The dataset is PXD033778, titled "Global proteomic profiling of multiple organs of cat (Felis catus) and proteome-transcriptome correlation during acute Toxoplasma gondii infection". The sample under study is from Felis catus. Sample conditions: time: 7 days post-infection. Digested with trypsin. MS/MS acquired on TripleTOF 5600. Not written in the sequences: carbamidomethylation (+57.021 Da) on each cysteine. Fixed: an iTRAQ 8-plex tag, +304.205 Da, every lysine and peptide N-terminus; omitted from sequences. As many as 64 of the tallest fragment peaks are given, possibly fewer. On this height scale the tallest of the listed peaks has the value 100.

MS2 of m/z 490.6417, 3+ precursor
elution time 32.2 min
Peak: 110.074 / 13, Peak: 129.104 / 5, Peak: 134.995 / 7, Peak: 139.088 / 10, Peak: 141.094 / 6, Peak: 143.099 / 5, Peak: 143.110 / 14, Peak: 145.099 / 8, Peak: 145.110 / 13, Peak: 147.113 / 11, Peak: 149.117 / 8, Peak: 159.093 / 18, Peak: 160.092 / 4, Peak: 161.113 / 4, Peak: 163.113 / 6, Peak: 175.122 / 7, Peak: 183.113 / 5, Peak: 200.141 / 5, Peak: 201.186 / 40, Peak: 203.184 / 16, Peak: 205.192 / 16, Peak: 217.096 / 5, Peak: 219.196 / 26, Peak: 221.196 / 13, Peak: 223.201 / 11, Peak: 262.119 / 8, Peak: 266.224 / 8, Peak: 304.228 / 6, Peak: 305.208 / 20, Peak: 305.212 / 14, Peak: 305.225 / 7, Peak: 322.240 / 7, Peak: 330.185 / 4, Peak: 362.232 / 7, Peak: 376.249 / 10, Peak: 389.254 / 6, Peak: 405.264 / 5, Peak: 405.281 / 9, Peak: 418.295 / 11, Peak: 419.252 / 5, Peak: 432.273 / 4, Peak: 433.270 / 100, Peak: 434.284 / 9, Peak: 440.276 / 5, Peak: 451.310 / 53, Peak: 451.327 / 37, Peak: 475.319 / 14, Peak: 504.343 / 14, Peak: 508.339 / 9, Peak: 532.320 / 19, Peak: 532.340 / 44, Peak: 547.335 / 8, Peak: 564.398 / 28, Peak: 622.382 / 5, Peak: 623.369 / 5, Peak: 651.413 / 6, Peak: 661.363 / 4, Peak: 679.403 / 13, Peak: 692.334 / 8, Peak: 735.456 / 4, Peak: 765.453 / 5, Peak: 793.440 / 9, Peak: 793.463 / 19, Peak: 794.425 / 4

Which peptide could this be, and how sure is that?
QVFNLLK [90%]

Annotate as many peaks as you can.
305.21 intact tag
405.28 a1
433.27 b1
434.28 y1-NH3
451.31 y1
504.34 a2
532.34 b2
564.40 y2
651.41 a3
679.40 b3
765.45 a4
793.44 b4

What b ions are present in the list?
b1, b2, b3 and b4.